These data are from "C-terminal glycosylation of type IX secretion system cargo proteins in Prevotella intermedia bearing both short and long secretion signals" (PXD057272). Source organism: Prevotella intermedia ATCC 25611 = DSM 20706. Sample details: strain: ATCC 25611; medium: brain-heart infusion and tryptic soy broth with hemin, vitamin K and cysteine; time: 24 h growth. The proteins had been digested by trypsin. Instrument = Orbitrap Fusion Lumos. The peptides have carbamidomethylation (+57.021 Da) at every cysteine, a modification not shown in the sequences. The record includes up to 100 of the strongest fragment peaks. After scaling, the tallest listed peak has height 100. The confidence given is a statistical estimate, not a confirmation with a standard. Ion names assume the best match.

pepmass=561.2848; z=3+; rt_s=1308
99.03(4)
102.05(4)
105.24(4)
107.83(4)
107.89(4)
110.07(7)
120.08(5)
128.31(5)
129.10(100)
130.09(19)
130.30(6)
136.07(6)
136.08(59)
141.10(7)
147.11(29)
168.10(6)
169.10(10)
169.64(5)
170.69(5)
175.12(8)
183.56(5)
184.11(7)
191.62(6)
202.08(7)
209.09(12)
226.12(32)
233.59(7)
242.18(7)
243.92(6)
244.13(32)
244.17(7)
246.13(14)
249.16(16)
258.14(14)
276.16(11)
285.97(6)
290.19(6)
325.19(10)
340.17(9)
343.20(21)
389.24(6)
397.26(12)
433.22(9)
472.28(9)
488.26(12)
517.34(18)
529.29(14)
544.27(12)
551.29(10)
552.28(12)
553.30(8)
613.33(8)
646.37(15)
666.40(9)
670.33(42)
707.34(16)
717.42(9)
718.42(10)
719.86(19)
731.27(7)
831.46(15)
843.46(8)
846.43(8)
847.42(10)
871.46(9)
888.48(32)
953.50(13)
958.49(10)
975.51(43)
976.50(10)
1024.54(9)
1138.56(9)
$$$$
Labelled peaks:
102.05	imm(E)
129.10	y1-H2O
130.09	y1-NH3
136.08	imm(Y)
147.11	y1
202.08	int SN
226.12	b2-H2O
242.18	int KI
244.13	b2
258.14	y2-H2O
276.16	y2
325.19	b3-H2O
343.20	b3
389.24	y3
488.26	y9^2
517.34	y4
544.27	b5
646.37	y5
670.33	y12^2
707.34	b6
717.42	y6
719.86	y13^2
831.46	y7
871.46	y8-NH3
888.48	y8
958.49	y9-NH3
975.51	y9
Ranking:
1. DKVSNYSGNAEKIEK: 99%
Calculated monoisotopic mass: 1680.8319 Da
Intensity explained: 63%
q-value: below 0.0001